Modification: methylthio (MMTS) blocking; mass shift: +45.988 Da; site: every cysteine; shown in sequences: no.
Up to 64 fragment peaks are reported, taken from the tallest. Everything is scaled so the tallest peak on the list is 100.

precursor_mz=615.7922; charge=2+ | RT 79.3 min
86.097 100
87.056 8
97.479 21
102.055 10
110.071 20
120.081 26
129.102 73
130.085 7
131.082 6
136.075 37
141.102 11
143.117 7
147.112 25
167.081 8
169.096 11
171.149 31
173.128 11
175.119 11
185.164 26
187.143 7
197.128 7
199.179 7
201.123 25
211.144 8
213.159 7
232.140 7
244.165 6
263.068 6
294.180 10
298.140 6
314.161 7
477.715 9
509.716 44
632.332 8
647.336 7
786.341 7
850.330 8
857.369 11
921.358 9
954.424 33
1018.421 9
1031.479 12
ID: LVPAECHLM[+15.9949]R (90%)
Calculated mass: 1229.5719 Da; Error: -1.7 ppm; Explained intensity: 43%; Bonds covered: 4 of 9; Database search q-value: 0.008; From protein: Calcium-transporting ATPase 1 (PMR1, P13586); Protein's organism: Saccharomyces cerevisiae; Stretches of unproven order: L1-V2, E5-M9
Annotated peaks: [(175.12, "y1+"), (850.33, "y6+"), (921.36, "y7+"), (1018.42, "y8+"), (509.72, "y8++"), (213.16, "b2+"), (857.37, "y7-CH4SO+"), (954.42, "y8-CH4SO+"), (477.72, "y8-CH4SO++"), (185.16, "a2+"), (298.14, "internal PAE"), (86.10, "imm(L/I)"), (102.06, "imm(E)"), (110.07, "imm(H)")]

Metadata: Derived from Saccharomyces cerevisiae. The protease here was trypsin. The instrument was Q Exactive.